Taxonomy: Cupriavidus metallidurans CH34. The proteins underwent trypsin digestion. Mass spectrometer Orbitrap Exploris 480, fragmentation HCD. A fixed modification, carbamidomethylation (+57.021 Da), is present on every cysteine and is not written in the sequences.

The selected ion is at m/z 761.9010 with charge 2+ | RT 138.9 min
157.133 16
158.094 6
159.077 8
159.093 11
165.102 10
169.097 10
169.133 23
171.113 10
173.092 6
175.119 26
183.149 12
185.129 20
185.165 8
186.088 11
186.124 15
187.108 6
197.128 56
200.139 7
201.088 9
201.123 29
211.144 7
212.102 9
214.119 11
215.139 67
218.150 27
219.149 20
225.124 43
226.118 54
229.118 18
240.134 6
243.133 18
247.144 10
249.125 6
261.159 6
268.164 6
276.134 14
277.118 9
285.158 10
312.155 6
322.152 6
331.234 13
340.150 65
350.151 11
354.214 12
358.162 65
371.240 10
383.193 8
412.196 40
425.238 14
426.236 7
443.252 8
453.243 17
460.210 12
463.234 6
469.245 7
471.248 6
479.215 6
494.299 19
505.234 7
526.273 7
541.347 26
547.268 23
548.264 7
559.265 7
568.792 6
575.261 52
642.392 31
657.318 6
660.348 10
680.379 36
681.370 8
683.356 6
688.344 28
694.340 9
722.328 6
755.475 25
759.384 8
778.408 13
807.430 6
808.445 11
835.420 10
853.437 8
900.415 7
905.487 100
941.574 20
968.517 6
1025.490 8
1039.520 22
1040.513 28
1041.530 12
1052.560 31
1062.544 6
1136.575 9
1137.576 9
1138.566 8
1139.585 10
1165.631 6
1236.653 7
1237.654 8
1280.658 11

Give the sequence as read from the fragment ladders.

With a charge of 2+, the precursor at m/z 761.9010 amounts to 1521.787 Da as a neutral molecule.

Series: y; read from: C-terminus; start: water plus a proton (19.018):
y2 218.150: +199.132 = a gap consistent with A + K
y3 331.234: +113.084 = L/I
y4 494.299: +163.065 = Y
y5 680.379: +186.080 = W
y6 808.445: +128.066 = Q
y7 905.487: +97.042 = P
y8 1052.560: +147.073 = F
y9 1165.631: +113.071 = L/I
y10 1280.658: +115.027 = D
Beyond the last y ion, up to the whole peptide (MH+): 242.14 = a gap consistent with E + L/I, or K + N

b ions: N-terminus first, starting mass one proton (1.007):
b2 243.133: +242.126 = a gap consistent with E + L/I, or K + N
b3 358.162: +115.029 = D
b4 471.248: +113.086 = L/I

These steps get as far as (242.126 Da)DLFPQWYL(199.132 Da), leaving the gaps open. L stands for leucine or isoleucine, which have the same mass.

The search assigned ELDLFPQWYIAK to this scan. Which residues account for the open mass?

Gap 242.126 -> EL (242.127)
Gap 199.132 -> AK (199.132)
The whole peptide comes to 1521.787 Da, against 1521.787 measured.

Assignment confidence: 99%
Ions assigned:
218.150  y2
331.234  y3
494.299  y4
680.379  y5
808.445  y6
905.487  y7
453.243  y7²⁺
1052.560  y8
1165.631  y9
1280.658  y10
243.133  b2
358.162  b3
471.248  b4
200.139  y2-H2O
201.123  y2-NH3
225.124  b2-H2O
340.150  b3-H2O
215.139  a2
443.252  a4
412.196  internal PQW
463.234  internal WYI
559.265  internal FPQW
575.261  internal PQWY
688.344  internal PQWYI
759.384  internal PQWYIA
159.093  imm. W